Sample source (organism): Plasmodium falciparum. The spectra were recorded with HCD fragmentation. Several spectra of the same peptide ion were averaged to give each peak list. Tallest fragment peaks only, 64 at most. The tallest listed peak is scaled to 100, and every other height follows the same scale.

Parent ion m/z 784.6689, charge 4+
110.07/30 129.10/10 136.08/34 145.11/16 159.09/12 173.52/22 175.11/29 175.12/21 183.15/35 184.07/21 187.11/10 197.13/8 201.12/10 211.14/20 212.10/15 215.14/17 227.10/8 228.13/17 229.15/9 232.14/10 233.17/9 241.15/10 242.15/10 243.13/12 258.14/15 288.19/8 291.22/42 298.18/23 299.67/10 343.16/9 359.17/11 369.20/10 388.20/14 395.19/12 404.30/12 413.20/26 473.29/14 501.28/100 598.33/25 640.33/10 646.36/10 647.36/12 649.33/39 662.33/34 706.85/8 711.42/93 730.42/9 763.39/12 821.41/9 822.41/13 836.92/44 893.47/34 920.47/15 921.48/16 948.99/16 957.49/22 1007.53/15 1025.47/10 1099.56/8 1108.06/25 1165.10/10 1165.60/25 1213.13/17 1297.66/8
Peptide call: [iTRAQ4plex]-ENLPIPLSDVQIFLDK[iTRAQ4plex]GYC[Carbamidomethyl]YIHGR (prob. 0.99)
Explained intensity: 62%
Matched peaks: 110.07 (imm H) | 136.08 (imm Y) | 145.11 (intact tag) | 175.12 (y1+) | 183.15 (int. LP-CO) | 201.12 (int. LS) | 211.14 (int. LP) | 228.13 (int. NL) | 232.14 (y2+) | 242.15 (int. QI) | 298.18 (int. PLS) | 343.16 (int. DVQ) | 369.20 (y3+) | 388.20 (b2+) | 413.20 (int. PLSD) | 473.29 (a3+) | 501.28 (b3+) | 598.33 (b4+) | 640.33 (int. PLSDVQ) | 649.33 (y9++) | 706.85 (y10++) | 711.42 (b5+) | 763.39 (y11++) | 836.92 (y12++) | 893.47 (y13++) | 948.99 (y14-NH3++) | 957.49 (y14++) | 1025.47 (y8+) | 1108.06 (y17++) | 1213.13 (y19++) | 1297.66 (y9+)